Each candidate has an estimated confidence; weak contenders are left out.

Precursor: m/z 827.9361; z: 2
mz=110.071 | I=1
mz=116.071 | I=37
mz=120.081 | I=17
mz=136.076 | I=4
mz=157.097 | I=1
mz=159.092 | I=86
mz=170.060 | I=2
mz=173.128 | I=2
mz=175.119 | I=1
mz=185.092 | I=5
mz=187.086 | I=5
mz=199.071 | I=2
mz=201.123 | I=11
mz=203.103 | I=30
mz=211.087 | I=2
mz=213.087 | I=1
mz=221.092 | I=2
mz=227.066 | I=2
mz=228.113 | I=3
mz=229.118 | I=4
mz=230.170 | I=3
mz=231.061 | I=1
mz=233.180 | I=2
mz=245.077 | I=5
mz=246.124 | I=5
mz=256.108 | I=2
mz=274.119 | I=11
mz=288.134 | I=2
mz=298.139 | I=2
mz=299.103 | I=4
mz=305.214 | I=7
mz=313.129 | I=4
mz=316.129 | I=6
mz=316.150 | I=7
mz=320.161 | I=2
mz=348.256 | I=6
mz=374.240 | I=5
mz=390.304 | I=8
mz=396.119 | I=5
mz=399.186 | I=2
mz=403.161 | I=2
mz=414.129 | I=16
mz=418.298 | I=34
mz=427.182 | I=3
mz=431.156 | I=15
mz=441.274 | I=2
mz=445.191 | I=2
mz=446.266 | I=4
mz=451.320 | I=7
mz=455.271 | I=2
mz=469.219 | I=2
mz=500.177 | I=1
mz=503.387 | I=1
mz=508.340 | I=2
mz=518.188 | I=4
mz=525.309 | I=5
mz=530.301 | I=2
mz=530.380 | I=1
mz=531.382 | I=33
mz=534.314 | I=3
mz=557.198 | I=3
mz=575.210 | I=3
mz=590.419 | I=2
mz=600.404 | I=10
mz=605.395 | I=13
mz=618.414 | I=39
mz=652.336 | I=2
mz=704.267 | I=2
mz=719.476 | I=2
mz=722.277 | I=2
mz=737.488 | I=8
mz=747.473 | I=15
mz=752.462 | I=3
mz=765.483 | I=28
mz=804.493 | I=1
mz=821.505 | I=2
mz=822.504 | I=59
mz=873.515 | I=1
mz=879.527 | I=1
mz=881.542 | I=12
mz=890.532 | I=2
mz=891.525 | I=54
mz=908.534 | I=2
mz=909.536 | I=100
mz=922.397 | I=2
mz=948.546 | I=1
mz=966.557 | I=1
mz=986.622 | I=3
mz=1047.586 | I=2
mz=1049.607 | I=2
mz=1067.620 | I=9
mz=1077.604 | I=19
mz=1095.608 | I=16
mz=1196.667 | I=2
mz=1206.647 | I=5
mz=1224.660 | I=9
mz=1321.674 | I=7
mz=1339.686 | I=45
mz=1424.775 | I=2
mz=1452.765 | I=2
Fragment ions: 116.07: y1 +P | 203.10: y2 +S | 418.30: b1 +[+304.2071]-I | 531.38: b2 +L | 618.41: b3 +S | 765.48: b4 +F | 822.50: b5 +G | 909.54: b6 +S | 1095.61: b7 +W | 1224.66: b8 +E | 1339.69: b9 +D | 1452.77: b10 +L | 185.09: y2-H2O | 600.40: b3-H2O | 747.47: b4-H2O | 804.49: b5-H2O | 891.53: b6-H2O | 1077.60: b7-H2O | 1206.65: b8-H2O | 1321.67: b9-H2O | 390.30: a1 | 503.39: a2 | 590.42: a3 | 737.49: a4 | 881.54: a6 | 1067.62: a7 | 1196.67: a8 | 1424.78: a10 | 173.13: internal LS-CO | 201.12: internal LS | 227.07: internal ED-H2O | 229.12: internal DL | 245.08: internal ED | 246.12: internal SW-CO | 256.11: internal SW-H2O | 274.12: internal SW | 288.13: internal WE-CO | 298.14: internal DLS-H2O | 316.13: internal WE | 316.15: internal DLS | 403.16: internal SWE | 431.16: internal WED | 445.19: internal EDLS | 518.19: internal SWED | 120.08: immonium F | 159.09: immonium W | 305.21: intact tag
Best hit: [+304.2071]-ILSFGSWEDLSP (almost certain, 99%)
Calculated mass: 1653.8575 Da
Explained intensity: 83%
Bond coverage: 11 of 11
From protein: F-box only protein 6 (Fbxo6, Q923V4)
Residues: 273-284
Residues the ladder does not order: none

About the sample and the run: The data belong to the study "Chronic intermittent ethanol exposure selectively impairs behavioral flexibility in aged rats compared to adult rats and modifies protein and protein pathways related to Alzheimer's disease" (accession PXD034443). Taxon: Rattus norvegicus. The sample: material: hippocampus; time: aged (70 weeks old at start); tmt mix: ethanol gavage and water gavage rats; fraction: 10. The peptides come from proteins digested with trypsin. Measured on Q Exactive HF.